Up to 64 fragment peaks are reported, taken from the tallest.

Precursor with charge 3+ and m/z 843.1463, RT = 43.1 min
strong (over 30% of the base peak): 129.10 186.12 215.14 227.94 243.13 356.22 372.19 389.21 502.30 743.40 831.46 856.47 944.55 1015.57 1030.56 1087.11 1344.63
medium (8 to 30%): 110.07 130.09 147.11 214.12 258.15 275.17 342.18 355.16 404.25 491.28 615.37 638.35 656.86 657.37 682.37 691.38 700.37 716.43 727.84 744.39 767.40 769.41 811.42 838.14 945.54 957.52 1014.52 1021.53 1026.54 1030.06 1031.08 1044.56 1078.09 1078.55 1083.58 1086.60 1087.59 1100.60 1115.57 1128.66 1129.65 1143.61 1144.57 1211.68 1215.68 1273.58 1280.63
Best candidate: ELIIGDRQTGKTSIAIDTIINQK
Estimated probability: 99%
Other candidates: none found
Mods: none
Intensity explained: 57%
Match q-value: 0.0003
Measured neutral mass: 2526.417 Da
Labelled peaks: y1 147.11; y2 275.17; y3 389.21; y4 502.30; y5 615.37; y6 716.43; y7 831.46; y8 944.55; y9 1015.57; y10 1128.66; y11 1215.68; y19++ 1030.06; y20++ 1086.60; b2 243.13; b3 356.22; b9 1026.54; b10 1083.58; b11 1211.68; b12++ 656.86; b13++ 700.37; y1-H2O 129.10; y1-NH3 130.09; y2-NH3 258.15; y3-NH3 372.19; y19-NH3++ 1021.53; y20-NH3++ 1078.09; b13-H2O++ 691.38; a2 215.14; internal GK 186.12; y19++ iso1 1030.56; y20++ iso1 1087.11
Apparently also in the isolation window: NVQAEEM[+15.9949]VEFSSGLK, charge 2, m/z 842.40; its peaks: b2 214.12; b3 342.18; y4 404.25; y5 491.28; y6 638.35; y7 767.40

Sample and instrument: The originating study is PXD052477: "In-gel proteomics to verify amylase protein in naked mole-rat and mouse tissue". Species in the dataset: Mus musculus and Heterocephalus glaber. Recorded for this sample: extract: in-gel tryptic digest. Proteins were cut into peptides with trypsin. Tandem mass spectra were obtained on Orbitrap Exploris 480 by means of HCD fragmentation.